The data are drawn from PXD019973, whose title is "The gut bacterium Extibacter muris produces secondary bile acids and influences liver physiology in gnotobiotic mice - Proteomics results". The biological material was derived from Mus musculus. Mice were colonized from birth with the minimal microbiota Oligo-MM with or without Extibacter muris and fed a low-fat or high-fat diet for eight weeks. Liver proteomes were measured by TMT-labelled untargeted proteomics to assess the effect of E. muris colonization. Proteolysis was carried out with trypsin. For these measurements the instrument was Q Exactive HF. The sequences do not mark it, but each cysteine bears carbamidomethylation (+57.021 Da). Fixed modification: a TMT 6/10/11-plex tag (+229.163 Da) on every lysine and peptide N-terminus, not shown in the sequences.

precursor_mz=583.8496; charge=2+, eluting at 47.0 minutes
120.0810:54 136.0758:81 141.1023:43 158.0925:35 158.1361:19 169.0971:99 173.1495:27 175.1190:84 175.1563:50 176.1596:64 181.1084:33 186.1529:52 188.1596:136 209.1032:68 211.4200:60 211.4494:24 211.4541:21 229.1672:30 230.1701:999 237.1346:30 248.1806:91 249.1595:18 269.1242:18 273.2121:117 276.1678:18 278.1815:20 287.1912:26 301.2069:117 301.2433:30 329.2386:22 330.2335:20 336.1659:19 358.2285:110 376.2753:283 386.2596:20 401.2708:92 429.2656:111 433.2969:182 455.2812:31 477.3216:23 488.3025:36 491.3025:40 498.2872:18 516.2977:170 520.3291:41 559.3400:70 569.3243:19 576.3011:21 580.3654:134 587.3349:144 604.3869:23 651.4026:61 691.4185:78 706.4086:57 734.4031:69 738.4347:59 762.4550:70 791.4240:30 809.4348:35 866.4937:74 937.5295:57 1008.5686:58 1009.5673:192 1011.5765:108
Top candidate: ATANFGK
Probability: 0.55
Next best: ATNAFGK - 0.30
Observed mass: 1165.685 Da
Labelled peaks for the leading candidate: intact tag at 230.1701 | y1 at 376.2753 | y2 at 433.2969 | b4 at 587.3349 | y3 at 580.3654 | a1 at 273.2121 | b1 at 301.2069 | y6 at 866.4937 | a4 at 559.3400 | b5 at 734.4031 | a5 at 706.4086 | immonium F at 120.0810 | b3-18 at 455.2812 | b6 at 791.4240 | b4-18 at 569.3243